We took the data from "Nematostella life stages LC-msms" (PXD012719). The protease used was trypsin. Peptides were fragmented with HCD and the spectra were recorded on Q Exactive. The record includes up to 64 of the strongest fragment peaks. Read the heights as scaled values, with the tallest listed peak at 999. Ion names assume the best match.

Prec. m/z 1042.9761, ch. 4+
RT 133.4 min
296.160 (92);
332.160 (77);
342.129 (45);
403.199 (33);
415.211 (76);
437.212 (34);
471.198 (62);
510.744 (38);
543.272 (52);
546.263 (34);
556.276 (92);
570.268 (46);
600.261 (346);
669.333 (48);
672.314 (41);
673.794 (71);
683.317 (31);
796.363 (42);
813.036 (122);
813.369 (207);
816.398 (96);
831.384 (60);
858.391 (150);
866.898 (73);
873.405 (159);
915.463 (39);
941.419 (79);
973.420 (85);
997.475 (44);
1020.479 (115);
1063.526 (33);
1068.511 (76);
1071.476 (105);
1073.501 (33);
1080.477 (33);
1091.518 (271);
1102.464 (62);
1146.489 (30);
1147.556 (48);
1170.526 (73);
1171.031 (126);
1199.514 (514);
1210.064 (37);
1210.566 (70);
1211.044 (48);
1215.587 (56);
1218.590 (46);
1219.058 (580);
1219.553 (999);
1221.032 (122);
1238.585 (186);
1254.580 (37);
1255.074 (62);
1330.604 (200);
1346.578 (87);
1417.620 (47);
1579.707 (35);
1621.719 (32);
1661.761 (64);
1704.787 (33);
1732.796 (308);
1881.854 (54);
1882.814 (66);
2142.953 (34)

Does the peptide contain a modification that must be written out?
Nope.

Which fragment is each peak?
y3 415.211, y4 543.272, y5 672.314, y6 858.391, y7 973.420, y8 1102.464, y9 1199.514, y9^2 600.261, y10 1346.578, y10^2 673.794, y11 1417.620, y13 1621.719, y15^2 941.419, y17^2 1071.476, y19^2 1170.526, y20^2 1219.058, y20^3 813.036, y21^2 1254.580, y29^2 1704.787, b9 997.475, b10 1068.511, b11 1215.587, b12 1330.604, b15 1661.761, b15^2 831.384, b16 1732.796, b16^2 866.898, internal PPT 296.160, internal PYA 332.160, internal PED 342.129, internal PYAA 403.199, internal HAFD 471.198, internal PPTPY 556.276, internal PYGFAF 683.317, y20^3 iso1 813.369, y19^2 iso1 1171.031, y20^2 iso1 1219.553, y21^2 iso1 1255.074

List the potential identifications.
GNDEVFVVHAFDPYAAPPTPYPYGFAFPEDWEQHMK (confident)

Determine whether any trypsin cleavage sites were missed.
None.

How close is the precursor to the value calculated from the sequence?
The theoretical m/z is 1042.9767, which gives an error of -0.6 ppm.

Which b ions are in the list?
b9, b10, b11, b12, b15 and b16.

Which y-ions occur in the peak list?
y3, y4, y5, y6, y7, y8, y9, y10, y11, y13, y15, y17, y19, y20, y21 and y29.